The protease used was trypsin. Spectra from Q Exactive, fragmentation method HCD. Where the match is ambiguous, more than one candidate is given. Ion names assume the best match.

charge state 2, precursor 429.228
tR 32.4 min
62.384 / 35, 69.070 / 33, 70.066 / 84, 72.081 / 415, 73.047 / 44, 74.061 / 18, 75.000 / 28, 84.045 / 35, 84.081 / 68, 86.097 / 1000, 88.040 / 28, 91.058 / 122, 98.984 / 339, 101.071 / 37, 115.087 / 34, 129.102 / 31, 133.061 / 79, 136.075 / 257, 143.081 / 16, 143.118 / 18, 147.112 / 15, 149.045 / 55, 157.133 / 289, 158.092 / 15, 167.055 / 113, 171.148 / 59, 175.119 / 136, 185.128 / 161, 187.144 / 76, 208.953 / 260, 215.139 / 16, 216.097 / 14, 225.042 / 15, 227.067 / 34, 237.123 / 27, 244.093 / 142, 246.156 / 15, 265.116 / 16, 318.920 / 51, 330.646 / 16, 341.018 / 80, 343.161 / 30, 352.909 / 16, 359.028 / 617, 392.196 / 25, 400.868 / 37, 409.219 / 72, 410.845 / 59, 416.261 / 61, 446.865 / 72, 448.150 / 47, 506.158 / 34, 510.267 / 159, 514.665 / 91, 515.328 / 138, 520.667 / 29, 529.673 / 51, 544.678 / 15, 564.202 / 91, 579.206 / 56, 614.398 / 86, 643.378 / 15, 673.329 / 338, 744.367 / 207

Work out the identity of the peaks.
mz,ion
175.119,y1
246.156,y2
409.219,y3
510.267,y4
673.329,y5
744.367,y6
185.128,b2
158.092,y1-NH3
392.196,y3-NH3
157.133,a2
237.123,int YT-CO
265.116,int YT
74.061,T immonium
86.097,L/I immonium
136.075,Y immonium

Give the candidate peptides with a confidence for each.
IAYTYAR, probability 0.99

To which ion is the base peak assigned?
The ion observed at m/z 86.097 is L/I immonium. It represents the immonium ion of leucine or isoleucine.

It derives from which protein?
Lon protease homolog, mitochondrial (Lonp1, Q8CGK3), residues 805 to 811.

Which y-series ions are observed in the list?
y1, y2, y3, y4, y5 and y6.